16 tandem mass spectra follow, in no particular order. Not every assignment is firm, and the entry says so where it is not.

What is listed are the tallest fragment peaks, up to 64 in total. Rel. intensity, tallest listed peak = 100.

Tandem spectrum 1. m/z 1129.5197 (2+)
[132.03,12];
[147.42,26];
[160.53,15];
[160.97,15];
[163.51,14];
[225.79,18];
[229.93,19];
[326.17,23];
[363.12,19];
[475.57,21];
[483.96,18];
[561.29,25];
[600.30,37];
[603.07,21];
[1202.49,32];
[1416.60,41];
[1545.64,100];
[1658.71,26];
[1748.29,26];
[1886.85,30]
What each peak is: y10 = 1202.49, y12 +TI = 1416.60, y13 +E = 1545.64, y14 +I = 1658.71, b6 = 600.30
Assignment: DSLGNLIETIEC(+57.02)N(+0.98)GNVEHDK, less likely, 30%; or DSLGNLIETIEC(+57.02)NGN(+0.98)VEHDK, less likely, 10%
Positional isomers that this scan does not fully resolve.
Precursor neutral mass: 2257.025 Da

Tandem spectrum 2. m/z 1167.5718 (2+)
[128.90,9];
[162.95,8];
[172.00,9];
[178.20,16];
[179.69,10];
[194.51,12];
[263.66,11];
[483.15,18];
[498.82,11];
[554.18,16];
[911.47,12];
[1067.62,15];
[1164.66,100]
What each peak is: y10 = 1067.62, y11 +P = 1164.66, b4 = 483.15, b5 +A = 554.18
Assignment: DDDHASTPASATPPPSINALVEK isolated at M+1, about even, 60%
Precursor neutral mass: 2333.129 Da (M+1 peak)

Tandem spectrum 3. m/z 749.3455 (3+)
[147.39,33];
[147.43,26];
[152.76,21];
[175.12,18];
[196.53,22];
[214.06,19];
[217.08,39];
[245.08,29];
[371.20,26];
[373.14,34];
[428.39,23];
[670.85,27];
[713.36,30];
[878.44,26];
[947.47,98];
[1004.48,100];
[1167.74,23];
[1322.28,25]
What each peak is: y3 +HSK = 371.20, y6 +NDL = 713.36, y8 +SF = 947.47, y9 +G = 1004.48, b2 +DE = 245.08, b3 +Q = 373.14, b8 = 878.44, a2 = 217.08
Assignment: DEQIAHLASM(+15.99)EGSFNDLHSK isolated at M+1, highly likely, 90%
Intensity explained: 62%
Precursor neutral mass: 2245.015 Da (M+1 peak)

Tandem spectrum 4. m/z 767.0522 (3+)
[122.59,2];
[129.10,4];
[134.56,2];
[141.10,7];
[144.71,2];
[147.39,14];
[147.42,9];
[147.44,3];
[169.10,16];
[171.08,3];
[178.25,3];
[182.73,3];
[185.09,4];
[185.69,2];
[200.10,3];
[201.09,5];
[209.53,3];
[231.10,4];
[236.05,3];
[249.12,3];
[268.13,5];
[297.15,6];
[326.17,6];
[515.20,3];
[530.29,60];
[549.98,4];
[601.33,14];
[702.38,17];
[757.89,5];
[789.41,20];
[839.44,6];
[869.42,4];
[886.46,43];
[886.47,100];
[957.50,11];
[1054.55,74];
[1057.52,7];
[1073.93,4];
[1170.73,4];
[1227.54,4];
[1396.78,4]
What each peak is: y5 = 530.29, y6 +A = 601.33, y7 +T = 702.38, y8 +S = 789.41, y9 +P = 886.46, y10 +A = 957.50, y11 +P = 1054.55, b2 +ET = 231.10, b10 = 1057.52, y1-H2O = 129.10, y9-NH3 = 869.42, b3-H2O = 326.17, b8-H2O = 839.44, int(PA-CO) = 141.10, int(PA) = 169.10, int(PS) = 185.09, int(AQ) = 200.10, int(AE) = 201.09, int(PAQ) = 297.15
Assignment: ETIAKN(+0.98)AQAESTPAPSTAPAQSK, more likely than not, 70%; or ETIAKNAQ(+0.98)AESTPAPSTAPAQSK, less likely, 20%
Precursor neutral mass: 2298.135 Da

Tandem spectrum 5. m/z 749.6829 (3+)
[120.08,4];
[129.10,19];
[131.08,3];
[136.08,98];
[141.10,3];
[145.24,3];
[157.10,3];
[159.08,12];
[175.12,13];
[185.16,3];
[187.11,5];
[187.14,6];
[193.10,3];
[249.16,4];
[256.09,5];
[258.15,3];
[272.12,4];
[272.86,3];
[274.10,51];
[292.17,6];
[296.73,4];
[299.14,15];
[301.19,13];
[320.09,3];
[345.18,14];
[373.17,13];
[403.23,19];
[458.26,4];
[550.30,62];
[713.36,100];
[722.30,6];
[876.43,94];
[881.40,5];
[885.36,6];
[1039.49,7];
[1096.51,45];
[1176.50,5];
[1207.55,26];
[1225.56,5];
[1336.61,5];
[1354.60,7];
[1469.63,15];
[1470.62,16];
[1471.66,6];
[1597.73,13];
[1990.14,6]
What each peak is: y1 +R = 175.12, y3 +VE = 403.23, y4 +F = 550.30, y5 +Y = 713.36, y6 +Y = 876.43, y7 +Y = 1039.49, y8 +G = 1096.51, y9 +E = 1225.56, y10 +E = 1354.60, y11 +D = 1469.63, y12 +K = 1597.73, b2 +TG = 159.08, b3 +D = 274.10, b4 +V = 373.17, b11 = 1207.55, b3-H2O = 256.09, a2 = 131.08, a4 = 345.18, int(GDV) = 272.12, int(YK) = 292.17, immonium F = 120.08, immonium Y = 136.08, y11 iso1 = 1470.62
Assignment: TGDVLYKDEEGYYYFVER isolated at M+1, almost certain, 99%
Intensity explained: 82%
Precursor neutral mass: 2246.027 Da (M+1 peak)

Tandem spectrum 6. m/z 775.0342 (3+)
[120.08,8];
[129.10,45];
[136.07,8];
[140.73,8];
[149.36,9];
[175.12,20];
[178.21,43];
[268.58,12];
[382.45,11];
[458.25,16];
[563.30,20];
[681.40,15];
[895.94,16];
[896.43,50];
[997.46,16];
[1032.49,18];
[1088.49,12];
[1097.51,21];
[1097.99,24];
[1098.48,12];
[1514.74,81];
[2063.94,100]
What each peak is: y1 +R = 175.12, y3 +PW = 458.25, y9 2+ = 563.30, y12 +PYE = 1514.74, y14 2+ +FE = 895.94, y17 +ASD = 2063.94, y17 2+ = 1032.49, y18-NH3 2+ = 1088.49, immonium F = 120.08, immonium Y = 136.07
Assignment: KEASDFEPYEPDRVAEPWR isolated at M+2, highly likely, 90%
Intensity explained: 53%
Precursor neutral mass: 2322.081 Da (M+2 peak)

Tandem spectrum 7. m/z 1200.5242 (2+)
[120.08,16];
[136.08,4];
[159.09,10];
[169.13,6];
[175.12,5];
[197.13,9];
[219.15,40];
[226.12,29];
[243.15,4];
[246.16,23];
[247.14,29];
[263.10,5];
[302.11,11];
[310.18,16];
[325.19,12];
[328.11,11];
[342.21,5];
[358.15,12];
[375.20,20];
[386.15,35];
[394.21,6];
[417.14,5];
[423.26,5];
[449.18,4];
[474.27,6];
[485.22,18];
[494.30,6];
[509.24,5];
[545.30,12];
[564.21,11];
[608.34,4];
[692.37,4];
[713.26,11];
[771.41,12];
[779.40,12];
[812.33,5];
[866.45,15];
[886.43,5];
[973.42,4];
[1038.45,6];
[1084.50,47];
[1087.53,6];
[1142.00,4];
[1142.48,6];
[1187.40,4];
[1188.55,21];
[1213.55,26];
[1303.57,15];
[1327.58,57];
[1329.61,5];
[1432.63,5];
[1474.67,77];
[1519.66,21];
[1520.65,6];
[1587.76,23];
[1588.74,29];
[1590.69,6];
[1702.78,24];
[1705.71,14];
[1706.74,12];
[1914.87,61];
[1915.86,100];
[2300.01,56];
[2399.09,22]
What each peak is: y1 +R = 175.12, y2 +A = 246.16, y3 +E = 375.20, y4 +V = 474.27, y5 +A = 545.30, y6 +F = 692.37, y7 +S = 779.40, y8 +S = 866.45, y10 +SM = 1084.50, y11 +E = 1213.55, y12 +N = 1327.58, y13 +F = 1474.67, y14 +L = 1587.76, y15 +D = 1702.78, y17 +PD = 1914.87, y20 +PQC(+57.02) = 2300.01, b2 +VP = 197.13, b3 +Q = 325.19, b4 +C(+57.02) = 485.22, b7 +PDD = 812.33, y20-NH3 2+ = 1142.00, a2 = 169.13, int(PQ) = 226.12, int(PDD) = 328.11, int(PQC(+57.02)) = 386.15, int(PQC(+57.02)PDD) = 713.26, immonium F = 120.08
Assignment: VPQC(+57.02)PDDLFNESMSSFAVEAR isolated at M+1, highly likely, 90%
Intensity explained: 56%
Precursor neutral mass: 2399.034 Da (M+1 peak)

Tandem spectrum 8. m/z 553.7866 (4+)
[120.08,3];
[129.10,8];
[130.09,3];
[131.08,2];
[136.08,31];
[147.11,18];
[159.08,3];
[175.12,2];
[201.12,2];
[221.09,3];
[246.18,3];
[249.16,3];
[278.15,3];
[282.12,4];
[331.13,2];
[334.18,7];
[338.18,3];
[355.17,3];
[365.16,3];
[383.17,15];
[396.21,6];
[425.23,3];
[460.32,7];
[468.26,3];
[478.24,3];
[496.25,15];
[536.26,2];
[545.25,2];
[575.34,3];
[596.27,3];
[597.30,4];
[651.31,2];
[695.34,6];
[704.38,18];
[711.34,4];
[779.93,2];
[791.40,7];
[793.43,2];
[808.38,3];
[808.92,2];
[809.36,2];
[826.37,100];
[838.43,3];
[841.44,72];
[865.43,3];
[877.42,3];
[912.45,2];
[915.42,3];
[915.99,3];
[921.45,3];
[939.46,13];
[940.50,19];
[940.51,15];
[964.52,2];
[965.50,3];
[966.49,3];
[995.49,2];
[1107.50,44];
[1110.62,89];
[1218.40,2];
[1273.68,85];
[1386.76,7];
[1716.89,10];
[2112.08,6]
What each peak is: y1 +K = 147.11, y2 +V = 246.18, y4 +TL = 460.32, y5 +N(+0.98) = 575.34, y6 +E = 704.38, y7 +H = 841.44, y8 +V = 940.51, y10 +GL = 1110.62, y11 +Y = 1273.68, y11 3+ = 425.23, y12 +L = 1386.76, y16 = 1716.89, b2 +TG = 159.08, b4 +SH = 383.17, b5 +I = 496.25, b6 +T = 597.30, b8 +GG = 711.34, b9 +D = 826.37, b10 +L = 939.46, y1-H2O = 129.10, y1-NH3 = 130.09, b4-H2O = 365.16, b5-H2O = 478.24, b10-H2O = 921.45, a2 = 131.08, a4 = 355.17, a5 = 468.26, int(YG) = 221.09, int(GSH) = 282.12, int(TGGD) = 331.13, int(LYG) = 334.18, int(SHI) = 338.18, immonium Y = 136.08
Assignment: TGSHITGGDLYGLVHEN(+0.98)TLVK, almost certain, 99%
Mass error: +0.1 ppm
Intensity explained: 79%
Precursor neutral mass: 2211.117 Da

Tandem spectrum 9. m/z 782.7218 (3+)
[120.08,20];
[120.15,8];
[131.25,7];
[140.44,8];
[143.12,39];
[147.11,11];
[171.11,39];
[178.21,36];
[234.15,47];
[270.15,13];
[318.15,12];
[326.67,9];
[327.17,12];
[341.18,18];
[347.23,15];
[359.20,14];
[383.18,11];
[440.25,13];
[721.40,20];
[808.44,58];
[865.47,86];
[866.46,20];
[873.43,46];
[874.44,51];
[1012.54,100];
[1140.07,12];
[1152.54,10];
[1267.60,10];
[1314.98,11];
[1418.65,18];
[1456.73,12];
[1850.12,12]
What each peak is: y1 +K = 147.11, y2 +S = 234.15, y3 +L = 347.23, y7 = 721.40, y8 +S = 808.44, y9 +G = 865.47, y10 +F = 1012.54, y14 = 1418.65, b2 +AV = 171.11, b4-H2O = 327.17, b5-H2O = 440.25, a2 = 143.12, int(SSLA) = 359.20, immonium F = 120.08
Assignment: AVSSLAQGLTSN(+0.98)GM(+15.99)FGSSSSLLSK, highly likely, 90%
Mass error: +0.6 ppm
Intensity explained: 62%
Precursor neutral mass: 2345.144 Da

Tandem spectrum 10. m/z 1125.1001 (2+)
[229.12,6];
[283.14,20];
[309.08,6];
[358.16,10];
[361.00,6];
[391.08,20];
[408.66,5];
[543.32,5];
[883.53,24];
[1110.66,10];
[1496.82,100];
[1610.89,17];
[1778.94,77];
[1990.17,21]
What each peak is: y5 = 543.32, y8 +VLQ = 883.53, y10 +NI = 1110.66, y13 +PW(+31.99)A = 1496.82, y16 +PAN = 1778.94, b2 +EV = 229.12, b3 +E = 358.16, int(PAN) = 283.14
Assignment: EVELPANPW(+31.99)ANIVLQGLTPR, about even, 40%
Precursor neutral mass: 2248.186 Da

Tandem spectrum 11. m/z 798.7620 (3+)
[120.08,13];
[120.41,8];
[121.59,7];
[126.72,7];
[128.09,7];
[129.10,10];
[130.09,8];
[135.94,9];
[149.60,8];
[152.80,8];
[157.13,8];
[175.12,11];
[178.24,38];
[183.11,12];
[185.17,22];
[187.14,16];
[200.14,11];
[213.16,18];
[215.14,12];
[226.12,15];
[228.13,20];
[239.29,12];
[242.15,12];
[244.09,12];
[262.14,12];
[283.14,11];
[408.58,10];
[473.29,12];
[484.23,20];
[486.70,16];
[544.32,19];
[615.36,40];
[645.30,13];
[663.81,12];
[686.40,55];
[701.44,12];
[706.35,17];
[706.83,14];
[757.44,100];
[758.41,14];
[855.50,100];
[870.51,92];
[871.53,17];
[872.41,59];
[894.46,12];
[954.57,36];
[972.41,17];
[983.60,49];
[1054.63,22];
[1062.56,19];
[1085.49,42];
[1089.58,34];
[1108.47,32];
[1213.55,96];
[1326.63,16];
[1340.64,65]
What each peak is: y8 = 855.50, y9 +V = 954.57, b2 +DQ = 244.09, b8 = 972.41, b8 2+ = 486.70, b9 +I = 1085.49, b10 +Q = 1213.55, b11 +L = 1326.63, b11 2+ = 663.81, y1-H2O = 129.10, y1-NH3 = 130.09, int(GPA) = 226.12
Assignment: DQEEARNEIQLLVGPALELQK isolated at M+1, highly likely, 90%
Intensity explained: 27%
Precursor neutral mass: 2393.264 Da (M+1 peak)

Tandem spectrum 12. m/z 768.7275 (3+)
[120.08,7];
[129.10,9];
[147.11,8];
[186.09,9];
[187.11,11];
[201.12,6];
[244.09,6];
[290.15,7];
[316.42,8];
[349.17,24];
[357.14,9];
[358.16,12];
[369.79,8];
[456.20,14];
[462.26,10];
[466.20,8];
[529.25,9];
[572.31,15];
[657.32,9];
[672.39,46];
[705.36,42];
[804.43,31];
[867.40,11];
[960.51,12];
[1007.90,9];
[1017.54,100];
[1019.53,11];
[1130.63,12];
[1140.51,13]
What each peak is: y1 +K = 147.11, y6 = 705.36, y7 +V = 804.43, y9 +GV = 960.51, y10 +G = 1017.54, y11 +I = 1130.63, b2 +VS = 187.11, b7 = 657.32, y1-H2O = 129.10, int(NA) = 186.09, int(SI) = 201.12, int(AGD) = 244.09
Assignment: VSAGDLNPM(+15.99)NASIGGVVAQEVMK isolated at M+1, more likely than not, 80%
Precursor neutral mass: 2303.161 Da (M+1 peak)

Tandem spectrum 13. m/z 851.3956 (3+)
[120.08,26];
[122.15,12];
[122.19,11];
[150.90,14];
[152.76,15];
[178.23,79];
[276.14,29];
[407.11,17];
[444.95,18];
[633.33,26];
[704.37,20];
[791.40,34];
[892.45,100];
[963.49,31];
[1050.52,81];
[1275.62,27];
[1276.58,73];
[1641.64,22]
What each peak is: y7 = 633.33, y8 +A = 704.37, y9 +S = 791.40, y10 +T = 892.45, y11 +A = 963.49, y12 +S = 1050.52, y14 +PQ = 1275.62, b2 +FQ = 276.14, immonium F = 120.08
Assignment: FQN(+0.98)SALHSMMQPQSATSATGATGAR isolated at M+1, more likely than not, 70%; or FQNSALHSMMQ(+0.98)PQSATSATGATGAR isolated at M+1, less likely, 15%
Precursor neutral mass: 2551.165 Da (M+1 peak)

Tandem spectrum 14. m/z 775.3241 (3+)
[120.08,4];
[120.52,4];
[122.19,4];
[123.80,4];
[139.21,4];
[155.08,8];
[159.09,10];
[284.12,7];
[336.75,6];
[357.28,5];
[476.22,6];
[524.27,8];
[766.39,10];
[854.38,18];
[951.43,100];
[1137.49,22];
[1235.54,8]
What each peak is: y3 +YWR = 524.27, y6 +SNE = 854.38, y7 +P = 951.43, y7 2+ = 476.22, y9 +GE = 1137.49, int(PG) = 155.08, int(PGE) = 284.12, immonium W = 159.09
Assignment: DGGNSIEDDWPGEPSNEYWR isolated at M+1, about even, 60%
Precursor neutral mass: 2322.950 Da (M+1 peak)

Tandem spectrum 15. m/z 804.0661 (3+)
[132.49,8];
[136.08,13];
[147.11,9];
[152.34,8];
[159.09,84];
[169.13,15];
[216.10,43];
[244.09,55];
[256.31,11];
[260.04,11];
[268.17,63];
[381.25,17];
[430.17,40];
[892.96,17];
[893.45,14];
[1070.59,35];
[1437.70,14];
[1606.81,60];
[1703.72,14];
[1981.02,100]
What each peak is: y1 +K = 147.11, y9 = 1070.59, y12 +N(+0.98)DH = 1437.70, y15 2+ +AIY = 892.96, y17 +PV = 1981.02, b2 +NE = 244.09, b3 +W = 430.17, a2 = 216.10, int(PVA) = 268.17, int(PVAI) = 381.25, immonium Y = 136.08, immonium W = 159.09
Assignment: NEWPVAIYN(+0.98)DHPFHQLTTVK, highly likely, 85%
Mass error: +0.5 ppm
Intensity explained: 78%
Precursor neutral mass: 2409.176 Da

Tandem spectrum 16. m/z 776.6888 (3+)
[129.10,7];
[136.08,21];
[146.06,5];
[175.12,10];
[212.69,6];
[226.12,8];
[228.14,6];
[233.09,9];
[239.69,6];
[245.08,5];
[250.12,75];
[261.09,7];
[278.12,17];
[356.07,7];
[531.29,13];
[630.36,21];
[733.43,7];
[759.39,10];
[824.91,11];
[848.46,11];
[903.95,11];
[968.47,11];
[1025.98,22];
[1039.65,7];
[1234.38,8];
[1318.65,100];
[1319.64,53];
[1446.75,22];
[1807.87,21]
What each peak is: y1 +R = 175.12, y5 = 531.29, y6 +V = 630.36, y8 +AF = 848.46, y12 = 1318.65, y13 +K = 1446.75, y15 2+ +SD = 824.91, y17 2+ +GT = 903.95, y18 2+ +E = 968.47, y19 2+ +D = 1025.98, b2 +NY = 278.12, b2-NH3 = 261.09, a2 = 250.12, int(VAG) = 228.14, int(DE) = 245.08, immonium Y = 136.08
Assignment: NYDEGTSDKP(+15.99)YGHAFVAGIDR, about even, 50%; or NYDEGTSDKPYGH(+15.99)AFVAGIDR, less likely, 20%
Positional isomers that this scan does not fully resolve.
Precursor neutral mass: 2327.045 Da

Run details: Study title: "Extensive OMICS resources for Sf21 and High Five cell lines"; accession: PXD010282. Species listed for the study: Spodoptera frugiperda and Trichoplusia ni. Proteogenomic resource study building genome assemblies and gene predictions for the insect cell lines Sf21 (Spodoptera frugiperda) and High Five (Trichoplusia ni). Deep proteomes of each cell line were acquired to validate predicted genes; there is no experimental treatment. The proteins underwent trypsin digestion. These are deconvoluted peaks, so an ion of higher charge, the precursor included, can appear at its 1+ m/z.